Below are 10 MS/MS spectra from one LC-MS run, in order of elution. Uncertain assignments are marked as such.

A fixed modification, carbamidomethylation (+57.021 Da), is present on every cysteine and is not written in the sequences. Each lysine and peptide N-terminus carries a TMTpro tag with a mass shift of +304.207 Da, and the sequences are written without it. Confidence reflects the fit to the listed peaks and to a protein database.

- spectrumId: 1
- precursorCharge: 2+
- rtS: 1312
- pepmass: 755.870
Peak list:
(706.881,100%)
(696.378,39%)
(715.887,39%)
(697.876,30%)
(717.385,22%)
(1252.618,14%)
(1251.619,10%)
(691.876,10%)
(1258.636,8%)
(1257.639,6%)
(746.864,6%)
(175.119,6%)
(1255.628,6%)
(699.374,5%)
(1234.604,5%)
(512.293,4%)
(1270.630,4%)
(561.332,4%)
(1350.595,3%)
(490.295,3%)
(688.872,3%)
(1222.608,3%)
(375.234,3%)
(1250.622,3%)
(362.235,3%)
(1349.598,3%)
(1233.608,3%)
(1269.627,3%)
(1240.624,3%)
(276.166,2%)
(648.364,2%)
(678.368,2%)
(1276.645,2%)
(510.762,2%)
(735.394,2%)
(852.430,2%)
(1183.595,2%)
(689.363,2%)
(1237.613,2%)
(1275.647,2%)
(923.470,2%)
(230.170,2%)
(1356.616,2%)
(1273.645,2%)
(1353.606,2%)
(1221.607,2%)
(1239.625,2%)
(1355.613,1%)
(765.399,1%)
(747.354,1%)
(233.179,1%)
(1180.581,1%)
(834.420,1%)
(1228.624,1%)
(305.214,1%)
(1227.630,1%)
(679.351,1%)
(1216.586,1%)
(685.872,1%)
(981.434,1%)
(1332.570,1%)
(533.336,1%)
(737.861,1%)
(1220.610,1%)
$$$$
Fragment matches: 175.119 = y1 +R, 276.166 = y2 +T, 375.234 = y3 +V, 512.293 = y4 +H, 696.378 = y6 +PS, 362.235 = b1 +G, 490.295 = b2 +Q, 561.332 = b3 +A, 648.364 = b4 +S, 678.368 = y6-H2O, 679.351 = y6-NH3, 765.399 = y7-H3PO4, 852.430 = y8-H3PO4, 923.470 = y9-H3PO4, 717.385 = b5-H3PO4, 981.434 = b7-H2O, 533.336 = a3, 706.881 = prec-H3PO4++, 746.864 = prec-H2O++, 747.354 = prec-NH3++, 305.214 = cleaved tag
Sequence: GQASS(+79.97)PSHVTR
Posterior probability: 0.99

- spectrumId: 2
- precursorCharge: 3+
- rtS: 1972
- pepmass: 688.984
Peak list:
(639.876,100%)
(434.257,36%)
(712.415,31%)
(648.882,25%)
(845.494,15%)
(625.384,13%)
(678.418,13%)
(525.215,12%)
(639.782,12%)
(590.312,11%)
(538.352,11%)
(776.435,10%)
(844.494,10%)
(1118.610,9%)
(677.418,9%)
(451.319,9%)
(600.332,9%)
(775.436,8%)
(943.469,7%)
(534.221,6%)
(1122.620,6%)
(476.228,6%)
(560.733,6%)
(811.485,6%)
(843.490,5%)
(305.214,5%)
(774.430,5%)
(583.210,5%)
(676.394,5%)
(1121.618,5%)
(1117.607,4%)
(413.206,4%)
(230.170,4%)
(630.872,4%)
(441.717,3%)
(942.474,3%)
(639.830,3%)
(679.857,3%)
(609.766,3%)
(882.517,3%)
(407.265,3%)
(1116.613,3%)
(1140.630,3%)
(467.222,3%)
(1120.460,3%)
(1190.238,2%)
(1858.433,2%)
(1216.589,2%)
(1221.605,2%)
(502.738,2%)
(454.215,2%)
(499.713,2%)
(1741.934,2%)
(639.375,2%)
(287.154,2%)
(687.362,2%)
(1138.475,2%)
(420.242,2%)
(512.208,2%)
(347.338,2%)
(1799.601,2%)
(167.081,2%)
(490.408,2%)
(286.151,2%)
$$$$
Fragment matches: 451.319 = y1 +K, 538.352 = y2 +S, 625.384 = y3 +S, 712.415 = y4 +S, 811.485 = y5 +V, 882.517 = y6 +A, 420.242 = b1 +D, 590.312 = b3-H3PO4, 687.362 = b4-H3PO4, 305.214 = cleaved tag
Sequence: DTS(+79.97)PSS(+79.97)GSAVSSSK
Posterior probability: 0.40
Alternative assignments: DTS(+79.97)PS(+79.97)SGSAVSSSK (0.35); DT(+79.97)SPSS(+79.97)GSAVSSSK (0.05); DT(+79.97)SPS(+79.97)SGSAVSSSK (0.05)
Too few site-determining ions to place the modification firmly.

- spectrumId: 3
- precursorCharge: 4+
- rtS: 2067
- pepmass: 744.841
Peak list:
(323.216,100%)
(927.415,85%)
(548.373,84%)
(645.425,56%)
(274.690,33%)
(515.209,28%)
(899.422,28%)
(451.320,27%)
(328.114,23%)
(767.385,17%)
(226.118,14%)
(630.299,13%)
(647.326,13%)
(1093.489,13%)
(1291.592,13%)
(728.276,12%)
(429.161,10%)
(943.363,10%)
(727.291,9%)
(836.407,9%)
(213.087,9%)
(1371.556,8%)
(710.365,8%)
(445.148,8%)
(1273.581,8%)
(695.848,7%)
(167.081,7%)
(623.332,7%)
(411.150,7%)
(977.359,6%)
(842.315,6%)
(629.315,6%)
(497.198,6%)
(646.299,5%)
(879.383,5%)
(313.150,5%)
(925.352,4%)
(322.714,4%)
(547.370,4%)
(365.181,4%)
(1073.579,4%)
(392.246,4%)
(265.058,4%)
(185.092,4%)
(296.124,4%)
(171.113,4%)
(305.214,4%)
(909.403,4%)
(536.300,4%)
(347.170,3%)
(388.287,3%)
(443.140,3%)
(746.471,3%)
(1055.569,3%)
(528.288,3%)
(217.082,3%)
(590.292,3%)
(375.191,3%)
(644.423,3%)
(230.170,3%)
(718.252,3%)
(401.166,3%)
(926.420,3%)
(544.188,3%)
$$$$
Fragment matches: 451.320 = y1 +K, 548.373 = y2 +P, 274.690 = y2++, 645.425 = y3 +P, 323.216 = y3++, 746.471 = y4 +T, 1073.579 = y7 +PDD, 392.246 = b1 +S, 536.300 = b3 +SG, 623.332 = b4 +S, 710.365 = b5 +S, 767.385 = b6 +G, 927.415 = b7 +C, 1055.569 = y7-H2O, 528.288 = y7-H2O++, 629.315 = y9-H2O++, 836.407 = y13-NH3++, 909.403 = b7-H2O, 1093.489 = b9-H3PO4, 1291.592 = b11-H3PO4, 1371.556 = b11-H2O, 899.422 = a7, 185.092 = int DP-CO, 213.087 = int DP, 217.082 = int DT, 226.118 = int PQ, 265.058 = int PS(+79.97), 313.150 = int PQS, 328.114 = int DPD, 429.161 = int PDDT, 443.140 = int DPDD, 515.209 = int PQSSD, 305.214 = cleaved tag
Sequence: SSGSSGCPS(+79.97)PTPQSSDPDDTPPK
Posterior probability: 0.95
Alternative assignments: SSGSSGCPSPT(+79.97)PQSSDPDDTPPK (0.05)
Too few site-determining ions to place the modification firmly.

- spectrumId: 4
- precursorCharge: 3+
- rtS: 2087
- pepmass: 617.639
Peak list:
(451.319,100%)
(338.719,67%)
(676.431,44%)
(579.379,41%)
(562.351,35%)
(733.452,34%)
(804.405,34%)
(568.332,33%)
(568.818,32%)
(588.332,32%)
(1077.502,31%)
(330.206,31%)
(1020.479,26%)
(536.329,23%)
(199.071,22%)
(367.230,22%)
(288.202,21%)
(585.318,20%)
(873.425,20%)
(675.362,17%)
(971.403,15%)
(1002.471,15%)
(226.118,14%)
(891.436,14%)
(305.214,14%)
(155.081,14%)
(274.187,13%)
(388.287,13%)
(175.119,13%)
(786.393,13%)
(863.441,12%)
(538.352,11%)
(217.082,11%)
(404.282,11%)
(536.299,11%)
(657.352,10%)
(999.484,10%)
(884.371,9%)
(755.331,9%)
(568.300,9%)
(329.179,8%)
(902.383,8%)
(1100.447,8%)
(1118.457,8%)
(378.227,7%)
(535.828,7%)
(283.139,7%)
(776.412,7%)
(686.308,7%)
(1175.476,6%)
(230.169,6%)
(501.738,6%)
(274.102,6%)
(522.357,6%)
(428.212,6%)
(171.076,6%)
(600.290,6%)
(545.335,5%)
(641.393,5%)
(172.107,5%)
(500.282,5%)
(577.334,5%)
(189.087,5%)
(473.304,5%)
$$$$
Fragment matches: 451.319 = y1 +K, 579.379 = y2 +Q, 676.431 = y3 +P, 338.719 = y3++, 733.452 = y4 +G, 367.230 = y4++, 404.282 = b1 +V, 686.308 = b3 +S(+79.97)D, 902.383 = b5 +SE, 1118.457 = b7 +SE, 1175.476 = b8 +G, 562.351 = y2-NH3, 330.206 = y3-NH3++, 473.304 = b2-H3PO4, 588.332 = b3-H3PO4, 675.362 = b4-H3PO4, 755.331 = b4-H2O, 804.405 = b5-H3PO4, 884.371 = b5-H2O, 891.436 = b6-H3PO4, 971.403 = b6-H2O, 1020.479 = b7-H3PO4, 1100.447 = b7-H2O, 1077.502 = b8-H3PO4, 155.081 = int GP, 189.087 = int SE-CO, 199.071 = int SE-H2O, 217.082 = int SE, 226.118 = int PQ, 274.102 = int SEG, 283.139 = int GPQ, 305.214 = cleaved tag
Sequence: VS(+79.97)DSESEGPQK
Posterior probability: 0.99

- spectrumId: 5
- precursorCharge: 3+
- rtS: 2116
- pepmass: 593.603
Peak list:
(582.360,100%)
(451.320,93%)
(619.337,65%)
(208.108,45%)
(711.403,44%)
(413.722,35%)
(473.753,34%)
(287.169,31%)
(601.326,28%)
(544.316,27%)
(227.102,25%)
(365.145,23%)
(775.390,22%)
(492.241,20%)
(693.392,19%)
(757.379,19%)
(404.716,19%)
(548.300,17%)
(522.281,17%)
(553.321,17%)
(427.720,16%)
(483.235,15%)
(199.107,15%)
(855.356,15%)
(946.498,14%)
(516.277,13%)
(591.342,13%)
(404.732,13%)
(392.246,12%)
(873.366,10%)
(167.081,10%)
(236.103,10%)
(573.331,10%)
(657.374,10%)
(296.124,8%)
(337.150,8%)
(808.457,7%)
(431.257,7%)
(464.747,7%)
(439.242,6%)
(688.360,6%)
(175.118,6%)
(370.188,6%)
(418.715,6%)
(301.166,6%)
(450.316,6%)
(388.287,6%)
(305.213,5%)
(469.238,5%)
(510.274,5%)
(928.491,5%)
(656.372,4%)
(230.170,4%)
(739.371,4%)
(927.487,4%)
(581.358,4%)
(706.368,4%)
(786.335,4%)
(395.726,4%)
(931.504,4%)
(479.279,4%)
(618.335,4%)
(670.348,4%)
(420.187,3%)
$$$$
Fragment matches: 451.320 = y1 +K, 582.360 = y2 +M, 711.403 = y3 +E, 808.457 = y4 +P, 404.732 = y4++, 392.246 = b1 +S, 479.279 = b2 +S, 693.392 = y3-H2O, 395.726 = y4-H2O++, 439.242 = y5-H3PO4++, 548.300 = b3-H3PO4, 619.337 = b4-H3PO4, 706.368 = b5-H3PO4, 786.335 = b5-H2O, 873.366 = b6-H3PO4, 305.213 = cleaved tag
Sequence: SSS(+79.97)ASS(+79.97)PEMK
Posterior probability: 0.85
Alternative assignments: SSSAS(+79.97)S(+79.97)PEMK (0.05)
Too few site-determining ions to place the modification firmly.

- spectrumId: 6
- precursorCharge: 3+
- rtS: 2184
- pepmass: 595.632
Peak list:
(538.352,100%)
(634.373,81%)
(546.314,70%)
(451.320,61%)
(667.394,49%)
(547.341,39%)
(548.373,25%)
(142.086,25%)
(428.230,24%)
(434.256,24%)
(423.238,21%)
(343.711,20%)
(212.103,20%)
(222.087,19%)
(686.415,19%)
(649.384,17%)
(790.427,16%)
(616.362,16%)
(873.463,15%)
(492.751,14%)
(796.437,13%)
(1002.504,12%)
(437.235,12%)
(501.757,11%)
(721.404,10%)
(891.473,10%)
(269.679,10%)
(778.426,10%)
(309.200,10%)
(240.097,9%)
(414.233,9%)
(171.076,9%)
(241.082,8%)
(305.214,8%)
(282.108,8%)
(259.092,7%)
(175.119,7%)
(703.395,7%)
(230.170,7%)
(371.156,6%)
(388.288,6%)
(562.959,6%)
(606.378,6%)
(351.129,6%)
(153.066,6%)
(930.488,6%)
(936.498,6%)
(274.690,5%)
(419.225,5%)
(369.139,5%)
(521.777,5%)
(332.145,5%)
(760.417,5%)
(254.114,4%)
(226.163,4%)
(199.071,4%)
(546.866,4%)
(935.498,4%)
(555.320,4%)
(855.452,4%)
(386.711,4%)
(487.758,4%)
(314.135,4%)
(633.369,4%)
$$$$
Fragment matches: 451.320 = y1 +K, 226.163 = y1++, 538.352 = y2 +S, 269.679 = y2++, 667.394 = y3 +E, 796.437 = y4 +E, 434.256 = b1 +E, 547.341 = b2 +L, 634.373 = b3 +S, 721.404 = b4 +S, 649.384 = y3-H2O, 778.426 = y4-H2O, 616.362 = b3-H2O, 703.395 = b4-H2O, 790.427 = b5-H3PO4, 891.473 = b6-H3PO4, 606.378 = a3, 241.082 = int EE-H2O, 259.092 = int EE, 305.214 = cleaved tag
Sequence: ELSSS(+79.97)TEESK
Posterior probability: 0.80
Alternative assignments: ELSSST(+79.97)EESK (0.15)
Too few site-determining ions to place the modification firmly.

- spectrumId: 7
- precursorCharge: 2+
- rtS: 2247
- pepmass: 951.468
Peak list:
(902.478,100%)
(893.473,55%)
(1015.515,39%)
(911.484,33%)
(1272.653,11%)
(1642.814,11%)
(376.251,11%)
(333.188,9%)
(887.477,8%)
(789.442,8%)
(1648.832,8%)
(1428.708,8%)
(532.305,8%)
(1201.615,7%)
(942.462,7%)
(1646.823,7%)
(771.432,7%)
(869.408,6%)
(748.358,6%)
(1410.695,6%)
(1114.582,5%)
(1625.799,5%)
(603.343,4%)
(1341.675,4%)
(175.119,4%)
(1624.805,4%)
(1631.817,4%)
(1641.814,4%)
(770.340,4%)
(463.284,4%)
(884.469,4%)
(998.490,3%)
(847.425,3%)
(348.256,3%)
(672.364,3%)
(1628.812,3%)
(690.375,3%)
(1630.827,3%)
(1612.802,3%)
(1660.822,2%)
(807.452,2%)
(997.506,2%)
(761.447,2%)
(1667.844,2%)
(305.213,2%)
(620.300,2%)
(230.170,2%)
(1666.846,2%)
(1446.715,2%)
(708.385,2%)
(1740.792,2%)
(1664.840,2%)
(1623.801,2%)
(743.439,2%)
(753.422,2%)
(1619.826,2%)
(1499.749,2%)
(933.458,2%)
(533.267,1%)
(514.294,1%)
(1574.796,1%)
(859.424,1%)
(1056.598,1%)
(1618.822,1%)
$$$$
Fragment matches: 175.119 = y1 +R, 333.188 = y3 +GT, 533.267 = y5 +AE, 620.300 = y6 +S, 748.358 = y8 +GA, 847.425 = y9 +V, 1015.515 = y11 +PA, 1114.582 = y12 +V, 1201.615 = y13 +S, 1272.653 = y14 +A, 376.251 = b1 +A, 463.284 = b2 +S, 997.506 = y11-H2O, 998.490 = y11-NH3, 1341.675 = y15-H3PO4, 1428.708 = y16-H3PO4, 532.305 = b3-H3PO4, 603.343 = b4-H3PO4, 690.375 = b5-H3PO4, 770.340 = b5-H2O, 789.442 = b6-H3PO4, 869.408 = b6-H2O, 1056.598 = b9-H3PO4, 348.256 = a1, 902.478 = prec-H3PO4++, 942.462 = prec-H2O++, 305.213 = cleaved tag
Sequence: ASS(+79.97)ASVPAVGASAEGTR
Posterior probability: 0.99

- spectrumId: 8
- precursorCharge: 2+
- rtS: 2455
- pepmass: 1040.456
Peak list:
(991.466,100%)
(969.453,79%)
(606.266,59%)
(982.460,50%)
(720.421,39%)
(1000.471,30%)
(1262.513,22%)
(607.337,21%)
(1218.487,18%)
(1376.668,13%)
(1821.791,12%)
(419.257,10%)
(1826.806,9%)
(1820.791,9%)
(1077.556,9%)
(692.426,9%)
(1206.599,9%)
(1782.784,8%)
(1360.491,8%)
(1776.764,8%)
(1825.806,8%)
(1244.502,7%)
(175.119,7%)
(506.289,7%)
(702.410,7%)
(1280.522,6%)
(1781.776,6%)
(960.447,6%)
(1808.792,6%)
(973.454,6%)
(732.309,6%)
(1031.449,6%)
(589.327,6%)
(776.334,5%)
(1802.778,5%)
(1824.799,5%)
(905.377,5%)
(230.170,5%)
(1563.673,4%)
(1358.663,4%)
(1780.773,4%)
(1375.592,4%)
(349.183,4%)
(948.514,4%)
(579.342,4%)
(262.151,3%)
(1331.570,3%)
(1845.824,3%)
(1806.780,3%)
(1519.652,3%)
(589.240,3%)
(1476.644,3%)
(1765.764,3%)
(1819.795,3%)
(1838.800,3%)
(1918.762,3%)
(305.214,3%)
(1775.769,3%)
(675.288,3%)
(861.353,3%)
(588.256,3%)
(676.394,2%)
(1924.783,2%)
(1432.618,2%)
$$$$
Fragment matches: 175.119 = y1 +R, 262.151 = y2 +S, 349.183 = y3 +S, 606.266 = y5 +PC, 1360.491 = y11, 419.257 = b1 +N, 506.289 = b2 +S, 607.337 = b3 +T, 720.421 = b4 +L, 948.514 = b6 +PM, 1077.556 = b7 +E, 1206.599 = b8 +E, 588.256 = y5-H2O, 589.240 = y5-NH3, 675.288 = y6-H3PO4, 776.334 = y7-H3PO4, 905.377 = y8-H3PO4, 1262.513 = y11-H3PO4, 1375.592 = y12-H3PO4, 1476.644 = y13-H3PO4, 1563.673 = y14-H3PO4, 589.327 = b3-H2O, 702.410 = b4-H2O, 1376.668 = b10-H3PO4, 579.342 = a3, 692.426 = a4, 991.466 = prec-H3PO4++, 1031.449 = prec-H2O++, 305.214 = cleaved tag
Sequence: NSTLPMEETS(+79.97)PCSSR
Posterior probability: 0.98

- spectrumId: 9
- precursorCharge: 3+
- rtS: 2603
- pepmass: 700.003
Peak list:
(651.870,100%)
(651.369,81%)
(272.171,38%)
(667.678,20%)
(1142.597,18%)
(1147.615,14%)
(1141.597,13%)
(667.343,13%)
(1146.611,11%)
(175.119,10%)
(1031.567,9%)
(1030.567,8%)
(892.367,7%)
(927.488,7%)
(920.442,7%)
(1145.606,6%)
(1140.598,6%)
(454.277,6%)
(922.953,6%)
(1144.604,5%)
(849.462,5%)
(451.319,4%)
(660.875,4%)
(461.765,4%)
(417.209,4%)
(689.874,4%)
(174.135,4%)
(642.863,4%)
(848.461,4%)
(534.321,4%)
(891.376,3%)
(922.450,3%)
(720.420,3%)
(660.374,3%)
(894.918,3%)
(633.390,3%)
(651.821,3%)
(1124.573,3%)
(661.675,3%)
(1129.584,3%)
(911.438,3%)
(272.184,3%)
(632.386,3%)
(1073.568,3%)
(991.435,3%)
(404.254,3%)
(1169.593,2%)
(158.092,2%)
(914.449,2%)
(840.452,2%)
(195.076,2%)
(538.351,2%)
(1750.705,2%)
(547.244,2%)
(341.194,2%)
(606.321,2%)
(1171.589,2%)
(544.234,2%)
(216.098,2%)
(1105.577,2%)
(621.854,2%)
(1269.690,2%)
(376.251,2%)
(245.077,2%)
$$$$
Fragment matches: 451.319 = y1 +K, 404.254 = y4++ +AER, 461.765 = y5++ +D, 1124.573 = y7 +SD, 606.321 = y8++ +S, 667.343 = prec-H3PO4+++, 667.678 = prec-H3PO4+++ iso1
Sequence: TS(+79.97)QEGSSDDAERK
Posterior probability: 0.50
Alternative assignments: T(+79.97)SQEGSSDDAERK (0.15); TSQEGS(+79.97)SDDAERK (0.15); TSQEGSS(+79.97)DDAERK (0.05)
Too few site-determining ions to place the modification firmly.

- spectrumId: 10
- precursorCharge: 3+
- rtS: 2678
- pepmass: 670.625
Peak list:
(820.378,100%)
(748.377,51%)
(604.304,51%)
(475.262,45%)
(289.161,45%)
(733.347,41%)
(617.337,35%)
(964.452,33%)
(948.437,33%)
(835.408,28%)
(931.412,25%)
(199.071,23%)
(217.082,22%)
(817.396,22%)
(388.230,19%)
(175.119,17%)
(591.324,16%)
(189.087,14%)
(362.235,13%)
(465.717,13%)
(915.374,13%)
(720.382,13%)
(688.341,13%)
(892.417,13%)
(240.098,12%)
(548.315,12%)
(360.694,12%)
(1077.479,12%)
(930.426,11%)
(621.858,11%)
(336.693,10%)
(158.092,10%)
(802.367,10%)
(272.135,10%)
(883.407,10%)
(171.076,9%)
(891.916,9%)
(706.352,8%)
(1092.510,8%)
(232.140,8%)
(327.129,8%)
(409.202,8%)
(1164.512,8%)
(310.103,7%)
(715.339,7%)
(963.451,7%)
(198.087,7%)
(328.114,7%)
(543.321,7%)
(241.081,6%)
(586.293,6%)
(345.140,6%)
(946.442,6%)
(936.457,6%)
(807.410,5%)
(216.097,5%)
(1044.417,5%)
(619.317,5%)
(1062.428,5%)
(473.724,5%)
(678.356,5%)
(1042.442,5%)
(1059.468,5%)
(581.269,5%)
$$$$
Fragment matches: 175.119 = y1 +R, 232.140 = y2 +G, 289.161 = y3 +G, 388.230 = y4 +V, 475.262 = y5 +S, 604.304 = y6 +E, 733.347 = y7 +E, 820.378 = y8 +S, 948.437 = y9 +Q, 1077.479 = y10 +E, 1164.512 = y11 +S, 362.235 = b1 +G, 548.315 = b2 +W, 1062.428 = b6, 158.092 = y1-NH3, 272.135 = y3-NH3, 586.293 = y6-H2O, 715.339 = y7-H2O, 802.367 = y8-H2O, 930.426 = y9-H2O, 931.412 = y9-NH3, 465.717 = y9-H2O++, 1059.468 = y10-H2O, 617.337 = b3-H3PO4, 748.377 = b4-H3PO4, 835.408 = b5-H3PO4, 915.374 = b5-H2O, 964.452 = b6-H3PO4, 1044.417 = b6-H2O, 1092.510 = b7-H3PO4, 189.087 = int SE-CO, 198.087 = int QS-H2O, 199.071 = int SE-H2O, 216.097 = int QS, 217.082 = int SE, 327.129 = int SEQ-H2O, 345.140 = int SEQ
Sequence: GWS(+79.97)MSEQSEESVGGR
Posterior probability: 0.99

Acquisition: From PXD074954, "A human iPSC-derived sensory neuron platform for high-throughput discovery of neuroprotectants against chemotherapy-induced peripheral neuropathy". The material is from Homo sapiens. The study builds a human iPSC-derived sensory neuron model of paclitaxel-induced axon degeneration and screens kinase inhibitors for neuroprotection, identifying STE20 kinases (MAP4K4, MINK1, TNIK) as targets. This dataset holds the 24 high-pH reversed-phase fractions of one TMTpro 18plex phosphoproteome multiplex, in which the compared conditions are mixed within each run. Conditions of this sample: run type: fraction series; extract: Fe-NTA phosphopeptide enrichment; fraction: 9. Proteolytic enzyme: trypsin. Instrument = Orbitrap Ascend; fragmentation = HCD.